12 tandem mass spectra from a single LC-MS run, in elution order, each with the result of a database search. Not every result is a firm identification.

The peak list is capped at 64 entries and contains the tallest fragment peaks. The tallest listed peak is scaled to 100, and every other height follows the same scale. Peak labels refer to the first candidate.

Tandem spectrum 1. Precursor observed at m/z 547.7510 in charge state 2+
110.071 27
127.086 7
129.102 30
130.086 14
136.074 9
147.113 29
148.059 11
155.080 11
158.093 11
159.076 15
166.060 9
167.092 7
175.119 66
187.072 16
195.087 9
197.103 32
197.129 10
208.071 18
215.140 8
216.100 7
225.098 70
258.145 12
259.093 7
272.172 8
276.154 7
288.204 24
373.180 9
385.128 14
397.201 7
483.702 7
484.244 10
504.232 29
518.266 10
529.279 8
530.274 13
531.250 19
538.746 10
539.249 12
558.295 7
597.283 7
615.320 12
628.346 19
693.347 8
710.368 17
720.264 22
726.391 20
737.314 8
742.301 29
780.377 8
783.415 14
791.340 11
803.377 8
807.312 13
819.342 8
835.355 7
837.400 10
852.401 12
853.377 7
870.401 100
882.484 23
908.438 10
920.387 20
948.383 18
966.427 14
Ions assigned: none
Possible sequences: no confident match
Observed mass: 1093.487 Da

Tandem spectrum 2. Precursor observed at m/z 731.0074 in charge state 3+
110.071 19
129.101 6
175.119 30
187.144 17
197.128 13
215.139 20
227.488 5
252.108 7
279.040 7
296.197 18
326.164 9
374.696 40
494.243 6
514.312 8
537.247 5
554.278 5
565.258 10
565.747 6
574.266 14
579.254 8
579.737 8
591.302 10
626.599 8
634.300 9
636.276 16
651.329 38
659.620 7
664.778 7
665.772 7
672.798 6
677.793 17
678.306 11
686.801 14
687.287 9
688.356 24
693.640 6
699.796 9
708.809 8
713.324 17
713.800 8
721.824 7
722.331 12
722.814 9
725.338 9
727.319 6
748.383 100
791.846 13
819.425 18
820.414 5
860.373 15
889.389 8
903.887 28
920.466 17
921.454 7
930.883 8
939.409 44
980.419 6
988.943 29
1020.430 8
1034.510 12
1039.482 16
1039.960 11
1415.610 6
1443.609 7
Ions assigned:
- imm H, 110.071
- y(1), 175.119
- a(2), 187.144
- b(2)-H2O, 197.128
- b(2), 215.139
- internal-HN, 252.108
- b(3)-H2O, 296.197
- y(6)++, 326.164
- y(7)++, 374.696
- y(5)-NH3, 537.247
- y(5), 554.278
- b(10)++, 579.254
- y(6)-NH3, 634.300
- b(11)++, 636.276
- y(6), 651.329
- b(12)-H2O++, 677.793
- b(12)++, 686.801
- b(13)-NH3++, 713.800
- precursor-NH3+++, 725.338
- y(13)++, 727.319
- y(7), 748.383
- y(14)++, 791.846
- y(8), 819.425
- y(15)++, 860.373
- b(8), 889.389
- y(16)++, 903.887
- y(9), 920.466
- y(17)-NH3++, 930.883
- y(17)++, 939.409
- y(18)-NH3++, 980.419
- y(18)++, 988.943
- b(9), 1020.430
- y(10), 1034.510
- b(13), 1443.609
Possible sequences:
1. LTVASHEEMHNTAPPGQGHR with a sodium ion in place of a proton (+21.982 Da); the site is not settled, fairly high
Observed mass: 2190.000 Da

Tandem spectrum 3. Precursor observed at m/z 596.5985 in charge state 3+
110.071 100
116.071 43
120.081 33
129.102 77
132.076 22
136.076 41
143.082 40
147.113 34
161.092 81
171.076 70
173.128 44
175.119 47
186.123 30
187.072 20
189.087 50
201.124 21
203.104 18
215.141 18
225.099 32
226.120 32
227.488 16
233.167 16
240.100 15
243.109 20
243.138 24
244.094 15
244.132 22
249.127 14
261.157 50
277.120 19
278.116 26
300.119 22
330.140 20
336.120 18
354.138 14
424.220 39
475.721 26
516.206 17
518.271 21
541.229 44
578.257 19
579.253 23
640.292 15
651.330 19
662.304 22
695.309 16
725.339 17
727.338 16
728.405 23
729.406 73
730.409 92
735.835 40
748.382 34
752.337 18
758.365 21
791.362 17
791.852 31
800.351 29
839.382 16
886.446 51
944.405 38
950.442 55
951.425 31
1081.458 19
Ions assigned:
- imm H, 110.071
- imm F, 120.081
- a(2), 161.092
- b(2)-H2O, 171.076
- b(2), 189.087
- b(3)-H2O, 300.119
- y(3), 330.140
- internal-EHS, 354.138
- y(5), 516.206
- y(10)++, 541.229
- y(12)++, 662.304
- y(13)++, 735.835
- y(14)-H2O++, 791.362
- y(14)-NH3++, 791.852
- y(14)++, 800.351
- y(9), 944.405
- y(10), 1081.458
Possible sequences:
1. STEFLEHGDKQGEHSS, fairly high
PTMs: none
Molecular formula: C74H110N22O30
Cleavages seen: 7 of 15
Observed mass: 1786.774 Da
Specificity: one end was not made by the enzyme
Stretches of unproven order: S1-T2, L5-E6, G8-Q11, G12-E13, H14-S16

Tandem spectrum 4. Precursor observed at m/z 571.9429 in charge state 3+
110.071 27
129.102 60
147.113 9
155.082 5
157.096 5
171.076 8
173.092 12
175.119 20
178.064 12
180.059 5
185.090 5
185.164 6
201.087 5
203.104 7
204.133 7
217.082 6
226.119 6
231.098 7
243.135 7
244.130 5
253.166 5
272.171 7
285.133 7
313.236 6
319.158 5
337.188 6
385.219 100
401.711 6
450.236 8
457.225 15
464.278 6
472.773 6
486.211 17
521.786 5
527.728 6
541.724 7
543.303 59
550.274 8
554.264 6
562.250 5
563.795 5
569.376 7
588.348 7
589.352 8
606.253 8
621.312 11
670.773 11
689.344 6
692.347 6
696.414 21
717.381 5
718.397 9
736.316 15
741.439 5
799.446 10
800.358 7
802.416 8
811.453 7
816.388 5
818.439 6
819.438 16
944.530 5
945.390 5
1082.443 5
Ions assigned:
- imm H, 110.071
- y(2)-H2O, 243.135
- y(9)-NH3++, 562.250
- y(12)++, 736.316
- y(13)++, 800.358
- b(7), 816.388
Possible sequences:
1. LKSDEDQDRVHEEL picked at isotope +1, low
Observed mass: 1712.807 Da (M+1 peak)

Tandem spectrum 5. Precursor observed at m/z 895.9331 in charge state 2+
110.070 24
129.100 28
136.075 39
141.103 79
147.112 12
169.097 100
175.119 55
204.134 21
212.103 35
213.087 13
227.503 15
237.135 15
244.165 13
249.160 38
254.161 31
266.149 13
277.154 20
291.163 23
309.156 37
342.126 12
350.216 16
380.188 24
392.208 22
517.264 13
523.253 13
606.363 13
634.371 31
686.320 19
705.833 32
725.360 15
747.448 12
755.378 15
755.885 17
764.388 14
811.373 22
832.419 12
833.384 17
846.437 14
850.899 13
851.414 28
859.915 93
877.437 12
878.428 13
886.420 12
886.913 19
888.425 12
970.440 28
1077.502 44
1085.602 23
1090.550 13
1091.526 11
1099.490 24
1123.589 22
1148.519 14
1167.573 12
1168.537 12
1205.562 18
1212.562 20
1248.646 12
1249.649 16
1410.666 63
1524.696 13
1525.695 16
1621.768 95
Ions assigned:
- imm H, 110.070
- y(1)-H2O, 129.100
- imm Y, 136.075
- a(2), 141.103
- y(1), 147.112
- b(2), 169.097
- y(2), 204.134
- internal-PN, 212.103
- b(3), 266.149
- y(3), 291.163
- internal-PPN, 309.156
- b(4), 380.188
- y(4), 392.208
- y(5), 523.253
- y(6), 686.320
- y(12)++, 705.833
- internal-PTLEHF, 725.360
- y(14)++, 811.373
- y(7), 833.384
- y(15)-H2O++, 850.899
- y(15)-NH3++, 851.414
- y(15)++, 859.915
- precursor-H2O++, 886.420
- precursor-NH3++, 886.913
- y(8), 970.440
- y(9), 1099.490
- y(10), 1212.562
- y(12), 1410.666
- y(13), 1524.696
- y(13) iso1, 1525.695
- y(14), 1621.768
Possible sequences:
1. APPNPTLEHFYMTSGK picked at isotope +1, high
PTMs: none
Molecular formula: C81H120N20O24S
Cleavages seen: 14 of 15
Observed mass: 1789.852 Da (M+1 peak)
Stretches of unproven order: P5-T6

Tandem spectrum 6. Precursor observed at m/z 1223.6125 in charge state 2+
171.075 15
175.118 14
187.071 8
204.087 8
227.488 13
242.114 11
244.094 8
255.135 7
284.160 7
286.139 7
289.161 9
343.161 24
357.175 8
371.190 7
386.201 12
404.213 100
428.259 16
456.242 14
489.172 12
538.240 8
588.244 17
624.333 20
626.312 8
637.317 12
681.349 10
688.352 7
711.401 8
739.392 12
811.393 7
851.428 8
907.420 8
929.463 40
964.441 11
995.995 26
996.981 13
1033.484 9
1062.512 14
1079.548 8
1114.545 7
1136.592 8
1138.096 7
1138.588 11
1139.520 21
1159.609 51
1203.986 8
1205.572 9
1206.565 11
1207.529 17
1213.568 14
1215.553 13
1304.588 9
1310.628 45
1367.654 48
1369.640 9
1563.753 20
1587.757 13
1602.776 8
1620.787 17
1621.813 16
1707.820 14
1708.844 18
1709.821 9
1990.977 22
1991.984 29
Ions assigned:
- b(2), 187.071
- internal-SGP, 242.114
- internal-GLP[+15.9949], 284.160
- b(3), 286.139
- b(4), 343.161
- y(4)-NH3, 371.190
- b(5), 456.242
- b(7), 626.312
- a(8), 711.401
- b(8), 739.392
- y(22)++, 995.995
- b(13), 1136.592
- y(14), 1310.628
- y(15), 1367.654
- y(17), 1563.753
- y(18), 1620.787
- y(19), 1707.820
- y(22), 1990.977
- y(22) iso1, 1991.984
Possible sequences:
1. GEVGLP[+15.9949]GLSGPVGP[+15.9949]P[+15.9949]GNP[+15.9949]GANGLP[+15.9949]GAK, low
Observed mass: 2445.210 Da

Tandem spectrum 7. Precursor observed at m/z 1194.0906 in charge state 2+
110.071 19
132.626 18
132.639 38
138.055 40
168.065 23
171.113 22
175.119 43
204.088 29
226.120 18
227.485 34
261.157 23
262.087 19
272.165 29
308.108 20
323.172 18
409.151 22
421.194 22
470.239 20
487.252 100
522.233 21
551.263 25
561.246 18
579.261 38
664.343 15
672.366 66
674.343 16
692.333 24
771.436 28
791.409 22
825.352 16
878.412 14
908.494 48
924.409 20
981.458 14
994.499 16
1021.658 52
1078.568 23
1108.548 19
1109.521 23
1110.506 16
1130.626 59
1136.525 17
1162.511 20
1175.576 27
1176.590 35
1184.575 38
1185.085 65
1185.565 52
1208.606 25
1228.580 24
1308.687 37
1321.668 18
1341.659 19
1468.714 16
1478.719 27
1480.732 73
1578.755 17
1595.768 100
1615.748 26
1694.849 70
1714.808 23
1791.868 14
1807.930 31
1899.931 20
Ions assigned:
- imm H, 110.071
- b(2), 171.113
- y(2), 261.157
- internal-TC[+57.0215], 262.087
- b(3), 272.165
- internal-C[+57.0215]F, 308.108
- internal-C[+57.0215]FL, 421.194
- y(4), 487.252
- a(5), 551.263
- b(5)-H2O, 561.246
- b(5), 579.261
- y(6), 672.366
- b(6)-H2O, 674.343
- b(6), 692.333
- y(7), 771.436
- b(7), 791.409
- y(8), 908.494
- y(20)++, 1108.548
- precursor-H2O++, 1184.575
- precursor-NH3++, 1185.085
- y(12), 1308.687
- y(14), 1480.732
- y(15)-NH3, 1578.755
- y(15), 1595.768
- b(15), 1615.748
- y(16), 1694.849
- b(16), 1714.808
- y(17), 1807.930
- b(18), 1899.931
Possible sequences:
1. GITC[+57.0215]FLVDGDTEGLHVGKPENK picked at isotope +1, high
PTMs: carbamidomethylation on C4
Molecular formula: C103H164N28O35S
Cleavages seen: 12 of 21
Observed mass: 2386.167 Da (M+1 peak)
Stretches of unproven order: G1-I2, C4-F5, G9-D10, T11-L14, G17-K18, P19-E20, N21-K22

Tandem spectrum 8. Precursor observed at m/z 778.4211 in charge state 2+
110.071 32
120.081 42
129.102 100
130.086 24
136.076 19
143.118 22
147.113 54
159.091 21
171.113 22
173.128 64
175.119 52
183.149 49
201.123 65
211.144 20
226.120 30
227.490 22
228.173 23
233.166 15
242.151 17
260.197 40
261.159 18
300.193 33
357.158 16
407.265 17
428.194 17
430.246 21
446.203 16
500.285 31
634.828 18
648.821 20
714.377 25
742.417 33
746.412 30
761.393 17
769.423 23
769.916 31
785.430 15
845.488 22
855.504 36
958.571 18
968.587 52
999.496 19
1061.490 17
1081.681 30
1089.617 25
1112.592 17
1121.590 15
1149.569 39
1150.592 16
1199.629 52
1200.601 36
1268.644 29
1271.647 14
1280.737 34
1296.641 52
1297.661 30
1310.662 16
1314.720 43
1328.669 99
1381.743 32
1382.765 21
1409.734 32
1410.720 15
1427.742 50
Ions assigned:
- imm F, 120.081
- y(1)-H2O, 129.102
- y(1)-NH3, 130.086
- y(1), 147.113
- b(2)-NH3, 211.144
- b(2), 228.173
- y(2), 260.197
- y(3), 407.265
- b(11)++, 648.821
- y(12)++, 714.377
- y(6), 742.417
- precursor-H2O++, 769.423
- precursor-NH3++, 769.916
- y(8), 999.496
- y(9), 1112.592
- a(10), 1121.590
- b(10), 1149.569
- y(10), 1199.629
- a(11), 1268.644
- b(11), 1296.641
- y(11)-H2O, 1310.662
- y(11), 1328.669
- a(12), 1381.743
- b(12), 1409.734
- y(12)-NH3, 1410.720
- y(12), 1427.742
Possible sequences:
1. KVESLQEEIAFLK with a sodium ion in place of a proton (+21.982 Da) (unlocalised), fairly high
Observed mass: 1554.828 Da

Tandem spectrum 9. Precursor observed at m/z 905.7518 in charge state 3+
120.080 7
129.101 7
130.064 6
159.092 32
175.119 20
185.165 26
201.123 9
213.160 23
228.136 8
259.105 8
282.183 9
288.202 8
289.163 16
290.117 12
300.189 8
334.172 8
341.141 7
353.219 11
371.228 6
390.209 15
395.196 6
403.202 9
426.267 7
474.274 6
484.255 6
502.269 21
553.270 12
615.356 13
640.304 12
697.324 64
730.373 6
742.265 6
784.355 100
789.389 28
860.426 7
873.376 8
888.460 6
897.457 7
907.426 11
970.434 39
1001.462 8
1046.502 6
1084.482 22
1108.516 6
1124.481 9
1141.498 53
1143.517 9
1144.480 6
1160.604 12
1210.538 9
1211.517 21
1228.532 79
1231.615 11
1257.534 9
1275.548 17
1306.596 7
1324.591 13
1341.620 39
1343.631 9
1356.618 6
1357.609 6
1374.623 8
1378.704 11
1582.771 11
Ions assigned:
- imm W, 159.092
- y(1), 175.119
- a(2), 185.165
- internal-LS, 201.123
- b(2), 213.160
- internal-SGN, 259.105
- b(3)-H2O, 282.183
- y(3), 289.163
- internal-SAM, 290.117
- b(3), 300.189
- b(4)-H2O, 353.219
- b(4), 371.228
- y(4), 390.209
- internal-LSAM, 403.202
- a(5), 474.274
- b(5)-H2O, 484.255
- b(5), 502.269
- y(5), 553.270
- b(6), 615.356
- y(6), 640.304
- y(7), 697.324
- b(7), 730.373
- y(8), 784.355
- y(9), 970.434
- y(10), 1084.482
- y(11)-NH3, 1124.481
- y(11), 1141.498
- y(12)-H2O, 1210.538
- y(12)-NH3, 1211.517
- y(12), 1228.532
- b(13)-H2O, 1257.534
- b(13), 1275.548
- y(13)-NH3, 1324.591
- y(13), 1341.620
- b(14)-H2O, 1356.618
- b(14)-NH3, 1357.609
- b(14), 1374.623
Possible sequences:
1. VLSAMIN[+0.9840]GNDDSGVISGNWSGSYTGGR, fairly high
2. VLSAMINGN[+0.9840]DDSGVISGNWSGSYTGGR, very low
The fragments leave the site open.
PTMs: deamidation on N7
Molecular formula: C113H175N33O43S
Cleavages seen: 19 of 26
Observed mass: 2714.234 Da
Stretches of unproven order: V1-L2, G8-G13

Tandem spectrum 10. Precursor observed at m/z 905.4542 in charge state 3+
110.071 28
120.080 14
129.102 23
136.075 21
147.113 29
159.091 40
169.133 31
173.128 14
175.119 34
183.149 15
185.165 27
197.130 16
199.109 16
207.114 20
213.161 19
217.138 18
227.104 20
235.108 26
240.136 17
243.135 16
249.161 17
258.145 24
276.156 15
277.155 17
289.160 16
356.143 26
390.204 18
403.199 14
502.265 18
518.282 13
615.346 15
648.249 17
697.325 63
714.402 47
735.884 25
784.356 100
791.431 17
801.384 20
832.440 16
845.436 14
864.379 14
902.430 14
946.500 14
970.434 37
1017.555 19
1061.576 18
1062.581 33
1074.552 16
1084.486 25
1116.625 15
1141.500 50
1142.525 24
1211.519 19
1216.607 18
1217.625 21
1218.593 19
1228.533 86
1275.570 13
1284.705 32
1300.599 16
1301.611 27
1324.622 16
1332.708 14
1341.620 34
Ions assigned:
- imm H, 110.071
- y(1)-H2O, 129.102
- imm Y, 136.075
- y(1), 147.113
- imm W, 159.091
- b(2)-H2O, 240.136
- b(2), 258.145
- y(2), 276.156
- y(4), 518.282
- y(6), 714.402
- y(7), 845.436
- y(10), 1216.607
- b(10), 1300.599
- b(10) iso1, 1301.611
Possible sequences:
1. EKVWAHYEEQPVEELMPVLEEK picked at isotope +2, fairly high
PTMs: none
Molecular formula: C123H186N28O39S
Cleavages seen: 8 of 21
Observed mass: 2713.341 Da (M+2 peak)
Stretches of unproven order: E1-K2, V3-Q10, P11-V12, E13-L15, P17-V18, L19-E20

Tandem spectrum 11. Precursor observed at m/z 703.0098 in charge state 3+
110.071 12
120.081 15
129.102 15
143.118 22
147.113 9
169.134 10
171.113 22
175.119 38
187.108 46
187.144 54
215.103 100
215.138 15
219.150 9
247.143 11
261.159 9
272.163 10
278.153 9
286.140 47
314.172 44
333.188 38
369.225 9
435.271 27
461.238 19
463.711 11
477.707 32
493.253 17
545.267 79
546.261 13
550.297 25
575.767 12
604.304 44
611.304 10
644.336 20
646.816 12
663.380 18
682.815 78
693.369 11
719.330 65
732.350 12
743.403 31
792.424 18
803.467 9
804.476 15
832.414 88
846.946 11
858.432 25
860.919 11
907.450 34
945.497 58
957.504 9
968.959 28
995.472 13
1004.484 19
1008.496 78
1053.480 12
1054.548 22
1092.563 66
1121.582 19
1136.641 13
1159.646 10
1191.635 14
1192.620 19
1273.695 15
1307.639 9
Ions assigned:
- a(2), 143.118
- b(2), 171.113
- y(1), 175.119
- internal-VDV, 314.172
- y(3), 333.188
- y(5), 545.267
- y(6), 644.336
- y(7), 743.403
- y(8), 858.432
- y(16)++, 860.919
- y(9), 957.504
- y(18)++, 968.959
- y(19)-H2O++, 995.472
- y(19)++, 1004.484
- b(10), 1053.480
- y(10), 1054.548
Possible sequences:
1. VASESISLEVPVDVVPDSAR with a calcium ion in place of two protons (+37.947 Da); the site is not settled, fairly high
Observed mass: 2106.008 Da

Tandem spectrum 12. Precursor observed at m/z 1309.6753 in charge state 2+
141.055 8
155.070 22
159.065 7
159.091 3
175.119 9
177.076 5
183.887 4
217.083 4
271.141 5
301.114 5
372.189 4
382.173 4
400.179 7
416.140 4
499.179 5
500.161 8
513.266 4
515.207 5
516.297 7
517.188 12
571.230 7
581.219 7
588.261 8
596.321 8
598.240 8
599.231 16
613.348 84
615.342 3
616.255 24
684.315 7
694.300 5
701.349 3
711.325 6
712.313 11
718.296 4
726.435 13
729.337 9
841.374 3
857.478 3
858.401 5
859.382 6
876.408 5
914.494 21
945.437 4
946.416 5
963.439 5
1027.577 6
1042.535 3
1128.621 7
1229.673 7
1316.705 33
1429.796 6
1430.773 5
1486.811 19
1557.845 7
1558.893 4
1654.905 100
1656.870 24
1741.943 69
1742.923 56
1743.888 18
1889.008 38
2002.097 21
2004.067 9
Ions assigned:
- y(1), 175.119
- b(2), 217.083
- internal-GNV, 271.141
- internal-EGN, 301.114
- internal-DEGN, 416.140
- b(5)-H2O, 499.179
- b(5)-NH3, 500.161
- y(4), 516.297
- b(5), 517.188
- a(6), 588.261
- y(5)-NH3, 596.321
- b(6)-H2O, 598.240
- b(6)-NH3, 599.231
- y(5), 613.348
- b(6), 616.255
- a(7), 701.349
- b(7)-H2O, 711.325
- b(7)-NH3, 712.313
- y(6), 726.435
- b(7), 729.337
- y(7), 857.478
- b(8)-H2O, 858.401
- b(8)-NH3, 859.382
- b(8), 876.408
- y(8), 914.494
- b(9)-H2O, 945.437
- b(9)-NH3, 946.416
- b(9), 963.439
- y(9), 1027.577
- y(10), 1128.621
- y(11), 1229.673
- y(12), 1316.705
- y(13), 1429.796
- y(14), 1486.811
- y(15), 1557.845
- y(16), 1654.905
- y(17), 1741.943
- y(18), 1889.008
- y(19), 2002.097
Possible sequences:
1. TDEGNVLFSPAGISTTIGMLPPMIR picked at isotope +1, high
PTMs: none
Molecular formula: C115H189N29O36S2
Cleavages seen: 19 of 24
Observed mass: 2617.336 Da (M+1 peak)
Stretches of unproven order: T1-D2, E3-N5, P22-I24

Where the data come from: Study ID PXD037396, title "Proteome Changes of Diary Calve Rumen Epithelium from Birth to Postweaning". Organism: Bos taurus. Sample details: strain: Holstein; material: rumen epithelium. Protein digestion was performed with trypsin. Instrument and fragmentation method: Q Exactive HF, HCD.